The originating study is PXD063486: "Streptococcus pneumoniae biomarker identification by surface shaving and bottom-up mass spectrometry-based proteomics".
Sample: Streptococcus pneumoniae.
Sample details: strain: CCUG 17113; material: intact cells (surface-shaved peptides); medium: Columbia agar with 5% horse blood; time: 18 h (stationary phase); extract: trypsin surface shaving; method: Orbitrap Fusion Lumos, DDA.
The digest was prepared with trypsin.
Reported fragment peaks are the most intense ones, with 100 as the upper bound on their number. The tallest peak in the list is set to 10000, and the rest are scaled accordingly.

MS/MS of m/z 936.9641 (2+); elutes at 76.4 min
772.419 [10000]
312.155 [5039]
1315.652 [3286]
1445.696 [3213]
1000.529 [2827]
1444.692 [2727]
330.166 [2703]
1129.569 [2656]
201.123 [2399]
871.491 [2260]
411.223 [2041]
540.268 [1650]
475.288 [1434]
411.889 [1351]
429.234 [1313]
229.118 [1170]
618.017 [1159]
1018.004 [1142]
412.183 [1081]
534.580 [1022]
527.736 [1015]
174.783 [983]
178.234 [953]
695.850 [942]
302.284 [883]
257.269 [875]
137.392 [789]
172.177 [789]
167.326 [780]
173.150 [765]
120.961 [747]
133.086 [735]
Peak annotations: 201.123 a2, 229.118 b2, 312.155 b3-H2O, 330.166 b3, 411.223 b4-H2O, 412.183 int. PAEN, 429.234 b4, 475.288 y4, 540.268 b5-H2O, 772.419 y7, 871.491 y8, 1000.529 y9, 1129.569 y10, 1315.652 y11, 1444.692 y12, 1445.696 y12 isotope
Peptide call: DLTVEWEEVPAENLTK
Chance of being right: 99%
Also possible: -
PTMs: none
Formula: C83H129N19O30
Intensity explained: 75%
Backbone bonds with an ion: 9 of 15
Residues whose order the peaks leave open: D1-L2, P10-E12, N13-K16